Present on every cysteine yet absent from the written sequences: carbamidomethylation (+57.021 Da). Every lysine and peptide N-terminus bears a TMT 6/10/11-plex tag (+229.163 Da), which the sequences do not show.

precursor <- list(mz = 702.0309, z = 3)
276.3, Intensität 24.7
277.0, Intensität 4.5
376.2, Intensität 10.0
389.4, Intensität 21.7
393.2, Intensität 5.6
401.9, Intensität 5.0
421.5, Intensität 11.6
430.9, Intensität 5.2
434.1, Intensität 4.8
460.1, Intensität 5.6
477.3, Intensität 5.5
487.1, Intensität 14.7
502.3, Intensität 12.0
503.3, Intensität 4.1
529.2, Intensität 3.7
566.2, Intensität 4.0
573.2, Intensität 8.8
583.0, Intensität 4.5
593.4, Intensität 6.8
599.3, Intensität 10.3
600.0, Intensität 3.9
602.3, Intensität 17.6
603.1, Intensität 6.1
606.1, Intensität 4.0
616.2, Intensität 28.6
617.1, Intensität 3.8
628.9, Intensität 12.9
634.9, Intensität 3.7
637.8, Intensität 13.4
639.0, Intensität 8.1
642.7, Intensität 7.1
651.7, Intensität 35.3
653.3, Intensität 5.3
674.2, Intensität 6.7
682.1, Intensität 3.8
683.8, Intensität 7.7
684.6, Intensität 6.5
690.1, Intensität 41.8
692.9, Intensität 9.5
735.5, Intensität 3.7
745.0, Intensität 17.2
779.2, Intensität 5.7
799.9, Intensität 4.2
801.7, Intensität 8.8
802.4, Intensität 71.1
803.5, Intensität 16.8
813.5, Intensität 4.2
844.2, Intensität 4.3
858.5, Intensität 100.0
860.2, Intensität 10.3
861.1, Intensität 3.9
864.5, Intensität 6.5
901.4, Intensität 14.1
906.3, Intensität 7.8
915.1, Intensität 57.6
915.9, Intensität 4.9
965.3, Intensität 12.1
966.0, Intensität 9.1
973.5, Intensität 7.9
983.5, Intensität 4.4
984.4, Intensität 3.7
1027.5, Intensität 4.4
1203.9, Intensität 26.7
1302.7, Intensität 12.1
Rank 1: DDLETGLDDVWNILTR
Confidence in the match: 99%
PTMs: only the fixed ones
Monoisotopic mass: 2103.0687 Da
Precursor error: +1.0 ppm
Backbone bonds with an ion: 11 of 15
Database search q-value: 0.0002
Protein match: RNA polymerase II subunit A C-terminal domain phosphatase (PAPYR_11774, A0ABQ8U335)
Location: 465-480
Protein's organism: Paratrimastix pyriformis
Measured neutral mass: 2103.071 Da
Residues whose order the peaks leave open: D1-D2, E4-G6
Peaks accounted for:
m/z 276.3: y2
m/z 389.4: y3
m/z 401.9: y6++
m/z 460.1: b2
m/z 502.3: y4
m/z 503.3: y4 iso1
m/z 566.2: y9++
m/z 573.2: b3
m/z 593.4: b9-H2O++
m/z 599.3: y5-NH3
m/z 602.3: b9++
m/z 616.2: y5
m/z 617.1: y5 iso1
m/z 651.7: y11++ or b10++
m/z 692.9: y12-H2O++
m/z 745.0: b11++
m/z 801.7: b12++
m/z 802.4: y6
m/z 858.5: b13++
m/z 860.2: b6
m/z 861.1: b6 iso1
m/z 901.4: y7
m/z 915.1: b14++
m/z 965.3: b15++
m/z 973.5: b7
m/z 1302.7: b10

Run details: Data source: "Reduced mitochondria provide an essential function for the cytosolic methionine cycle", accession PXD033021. The sample under study is from Paratrimastix pyriformis. Sample details: material: cells; tmt channels: differential centrifugation subcellular fractions (LOPIT). Digest: trypsin. Instrument = Orbitrap Fusion; fragmentation = CID. Fragments were measured at unit resolution, so match them within 0.5 m/z.